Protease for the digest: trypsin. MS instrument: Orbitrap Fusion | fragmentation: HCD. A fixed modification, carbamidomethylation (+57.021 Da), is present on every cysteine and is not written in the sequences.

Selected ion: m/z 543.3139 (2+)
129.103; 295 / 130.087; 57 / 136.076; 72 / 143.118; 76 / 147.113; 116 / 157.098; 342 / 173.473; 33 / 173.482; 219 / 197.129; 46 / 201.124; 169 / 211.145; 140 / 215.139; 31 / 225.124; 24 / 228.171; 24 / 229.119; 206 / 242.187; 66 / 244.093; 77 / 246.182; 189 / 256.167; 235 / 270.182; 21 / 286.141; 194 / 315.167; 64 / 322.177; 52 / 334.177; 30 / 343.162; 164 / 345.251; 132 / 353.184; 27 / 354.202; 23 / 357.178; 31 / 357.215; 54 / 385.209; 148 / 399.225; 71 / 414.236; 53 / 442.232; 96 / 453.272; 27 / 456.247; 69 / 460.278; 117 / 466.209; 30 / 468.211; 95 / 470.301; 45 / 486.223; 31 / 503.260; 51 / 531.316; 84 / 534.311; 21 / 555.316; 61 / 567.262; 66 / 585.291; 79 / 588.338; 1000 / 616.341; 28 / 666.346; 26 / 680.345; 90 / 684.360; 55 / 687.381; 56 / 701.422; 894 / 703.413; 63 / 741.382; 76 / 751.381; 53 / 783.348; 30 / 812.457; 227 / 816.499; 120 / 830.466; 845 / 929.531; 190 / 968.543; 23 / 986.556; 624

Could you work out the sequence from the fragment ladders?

The precursor has m/z 543.3139 and charge 2+, which gives a neutral mass of 1084.613 Da.

Stepping through the y ions from the C-terminus, beginning from water plus a proton (19.018):
y1 147.113: +128.095 = K
y2 246.182: +99.069 = V
y3 345.251: +99.069 = V
y4 460.278: +115.027 = D
y5 531.316: +71.038 = A
y6 588.338: +57.022 = G
y7 701.422: +113.084 = L/I
y8 830.466: +129.044 = E
y9 929.531: +99.065 = V
y10 986.556: +57.025 = G
The last y ion falls 99.06 short of MH+, which corresponds to V

Reading the b ions from the N-terminus, with a proton (1.007) as the start:
b(n) 157.098: +156.091 = a gap (could be R, or G + V, in either order)
b(n) 256.167: +99.069 = V
b(n) 385.209: +129.042 = E
b(n) 555.316: +170.107 = a gap (could be A + V, or G + L/I, in either order)
b(n) 741.382: +186.066 = a gap (could be W, or A + D, or E + G, in either order)
MH+ minus water minus the last b ion: 326.23 = a gap, left open

VGVELGADVVK is the matched peptide, and its calculated mass is 1084.613 Da. The steps do not tell L from I, so the letters chosen there are not shown by the ladders.

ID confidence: very strong, 99%
Annotated peaks: 129.103 is a2, 130.087 is y1-NH3, 147.113 is y1, 157.098 is b2, 201.124 is internal-VE-CO, 228.171 is a3, 229.119 is internal-VE, 244.093 is internal-GAD, 246.182 is y2, 256.167 is b3, 286.141 is internal-GVE, 343.162 is internal-GADV, 345.251 is y3, 357.178 is internal-LGAD, 357.215 is a4, 385.209 is b4, 399.225 is internal-GVEL, 460.278 is y4, 531.316 is y5, 534.311 is prec-H2O++, 555.316 is b6, 588.338 is y6, 701.422 is y7, 741.382 is b8, 812.457 is y8-H2O, 830.466 is y8, 929.531 is y9, 968.543 is y10-H2O, 986.556 is y10